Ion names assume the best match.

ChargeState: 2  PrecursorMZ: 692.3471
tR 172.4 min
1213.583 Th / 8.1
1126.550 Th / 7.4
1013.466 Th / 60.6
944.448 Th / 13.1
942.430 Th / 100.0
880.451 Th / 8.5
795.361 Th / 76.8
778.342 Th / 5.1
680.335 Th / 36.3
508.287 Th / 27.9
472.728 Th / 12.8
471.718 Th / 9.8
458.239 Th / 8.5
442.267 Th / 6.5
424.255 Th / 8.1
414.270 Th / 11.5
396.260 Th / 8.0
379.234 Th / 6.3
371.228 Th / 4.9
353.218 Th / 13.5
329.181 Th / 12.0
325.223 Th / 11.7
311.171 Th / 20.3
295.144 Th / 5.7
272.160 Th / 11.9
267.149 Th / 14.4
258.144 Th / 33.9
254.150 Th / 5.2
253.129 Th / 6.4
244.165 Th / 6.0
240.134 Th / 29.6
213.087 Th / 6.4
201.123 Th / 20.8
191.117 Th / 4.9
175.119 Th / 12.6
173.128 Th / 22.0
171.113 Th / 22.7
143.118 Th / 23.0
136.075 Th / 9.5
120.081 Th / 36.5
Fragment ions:
imm F	120.081
a2	143.118
b2	171.113
int. LS-CO	173.128
y1	175.119
int. LS	201.123
b3-H2O	240.134
int. SLA-H2O	254.150
b3	258.144
int. SLA	272.160
b4-H2O	353.218
b4	371.228
a5	414.270
b5-H2O	424.255
b5	442.267
y8 2+	471.718
y4	508.287
y6	680.335
y7-NH3	778.342
y7	795.361
y8	942.430
y9	1013.466
y10	1126.550
y11	1213.583
Top hit: GLSLAFDGDSFVR (confident, 99%)
Formula: C62H94N16O20
Mass error: -2.4 ppm
Explained intensity: 79%
Source protein: IgGFc-binding protein (FCGBP, Q9Y6R7)
Taxon: Homo sapiens

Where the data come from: Sample organism: Homo sapiens. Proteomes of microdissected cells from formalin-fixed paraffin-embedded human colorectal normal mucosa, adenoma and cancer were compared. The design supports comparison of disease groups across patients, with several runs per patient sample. Experimental condition: material: colorectal tissue, microdissected cells (FFPE); clinical group: normal mucosa. Frag. method: HCD.